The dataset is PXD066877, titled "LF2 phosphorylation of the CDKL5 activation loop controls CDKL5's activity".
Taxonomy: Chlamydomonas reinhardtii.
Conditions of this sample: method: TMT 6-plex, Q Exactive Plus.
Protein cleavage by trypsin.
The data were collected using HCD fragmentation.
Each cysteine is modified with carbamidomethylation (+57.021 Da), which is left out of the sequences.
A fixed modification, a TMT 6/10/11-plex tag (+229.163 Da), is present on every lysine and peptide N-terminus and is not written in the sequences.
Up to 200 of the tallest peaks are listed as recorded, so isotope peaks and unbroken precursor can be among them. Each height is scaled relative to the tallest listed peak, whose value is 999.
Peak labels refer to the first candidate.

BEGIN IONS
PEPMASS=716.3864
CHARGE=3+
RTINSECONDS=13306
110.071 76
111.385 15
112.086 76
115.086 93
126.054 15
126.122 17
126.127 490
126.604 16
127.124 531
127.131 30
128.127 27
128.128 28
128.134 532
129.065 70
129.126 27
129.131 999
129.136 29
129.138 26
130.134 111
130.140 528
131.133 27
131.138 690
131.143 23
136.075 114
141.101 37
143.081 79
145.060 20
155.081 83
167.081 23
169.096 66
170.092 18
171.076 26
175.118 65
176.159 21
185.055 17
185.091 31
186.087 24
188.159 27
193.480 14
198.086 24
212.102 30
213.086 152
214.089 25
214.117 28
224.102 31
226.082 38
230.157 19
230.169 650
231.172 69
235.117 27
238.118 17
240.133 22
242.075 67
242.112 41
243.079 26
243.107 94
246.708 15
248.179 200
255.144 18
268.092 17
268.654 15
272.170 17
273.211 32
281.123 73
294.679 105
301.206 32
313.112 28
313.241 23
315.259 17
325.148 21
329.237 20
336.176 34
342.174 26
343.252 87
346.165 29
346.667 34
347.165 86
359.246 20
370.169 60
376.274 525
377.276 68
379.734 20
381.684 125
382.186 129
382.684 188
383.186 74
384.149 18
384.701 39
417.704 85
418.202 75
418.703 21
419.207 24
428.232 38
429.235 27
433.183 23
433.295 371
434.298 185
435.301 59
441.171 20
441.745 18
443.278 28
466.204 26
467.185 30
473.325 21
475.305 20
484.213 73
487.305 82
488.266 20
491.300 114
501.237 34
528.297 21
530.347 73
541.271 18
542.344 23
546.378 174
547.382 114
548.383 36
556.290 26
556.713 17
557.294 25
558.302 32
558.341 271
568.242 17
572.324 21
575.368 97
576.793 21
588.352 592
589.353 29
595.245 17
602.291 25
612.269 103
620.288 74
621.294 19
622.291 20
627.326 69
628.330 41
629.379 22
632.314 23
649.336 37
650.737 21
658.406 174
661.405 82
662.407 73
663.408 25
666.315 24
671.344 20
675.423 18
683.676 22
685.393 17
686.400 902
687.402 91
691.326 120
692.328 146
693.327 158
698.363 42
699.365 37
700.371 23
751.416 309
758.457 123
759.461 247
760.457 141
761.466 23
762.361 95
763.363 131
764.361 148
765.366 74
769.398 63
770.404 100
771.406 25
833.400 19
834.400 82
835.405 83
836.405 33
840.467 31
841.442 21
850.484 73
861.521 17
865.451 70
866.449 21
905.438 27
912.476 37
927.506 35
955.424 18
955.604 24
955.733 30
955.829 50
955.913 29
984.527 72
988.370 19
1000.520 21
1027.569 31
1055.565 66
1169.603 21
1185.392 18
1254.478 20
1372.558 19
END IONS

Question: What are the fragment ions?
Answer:
| m/z | ion |
|---|---|
| 376.274 | y1 +K |
| 491.300 | y2 +D |
| 588.352 | y3 +P |
| 294.679 | y3^2 |
| 751.416 | y4 +Y |
| 850.484 | y5 +V |
| 343.252 | b1 +I |
| 487.305 | b3 +SG |
| 558.341 | b4 +A |
| 686.400 | b5 +Q |
| 840.467 | b7 +PG |
| 927.506 | b8 +S |
| 984.527 | b9 +G |
| 1055.565 | b10 +A |
| 1169.603 | b11 +N |
| 359.246 | y1-NH3 |
| 315.259 | a1 |
| 530.347 | a4 |
| 658.406 | a5 |
| 1027.569 | a10 |
| 224.102 | internal PGS-H2O |
| 242.112 | internal PGS |
| 243.107 | internal GAN |
| 342.174 | internal NQV |
| 370.169 | internal QPGS |
| 484.213 | internal PGSGAN |
| 136.075 | Imm-Y |
| 230.169 | whole tag |
| 126.122 | reporter |
| 126.127 | reporter |
| 127.124 | reporter |
| 127.131 | reporter |
| 128.127 | reporter |
| 128.128 | reporter |
| 128.134 | reporter |
| 129.126 | reporter |
| 129.131 | reporter |
| 129.136 | reporter |
| 129.138 | reporter |
| 130.134 | reporter |
| 130.140 | reporter |
| 131.133 | reporter |
| 131.138 | reporter |
| 131.143 | reporter |
| 231.172 | whole tag isotope |
| 377.276 | y1 isotope |
| 589.353 | y3 isotope |
| 687.402 | b5 isotope |

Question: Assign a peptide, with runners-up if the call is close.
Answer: ISGAQPGSGANQVYPDK
Reliability: high

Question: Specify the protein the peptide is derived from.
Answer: Uncharacterized protein (CHLRE_06g263200v5, A0A2K3DMU7), residues 172 to 188.

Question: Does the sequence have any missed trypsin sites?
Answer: Missed sites: 0.

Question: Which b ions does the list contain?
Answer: b1, b3, b4, b5, b7, b8, b9, b10 and b11.

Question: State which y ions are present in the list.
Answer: y1, y2, y3, y4 and y5.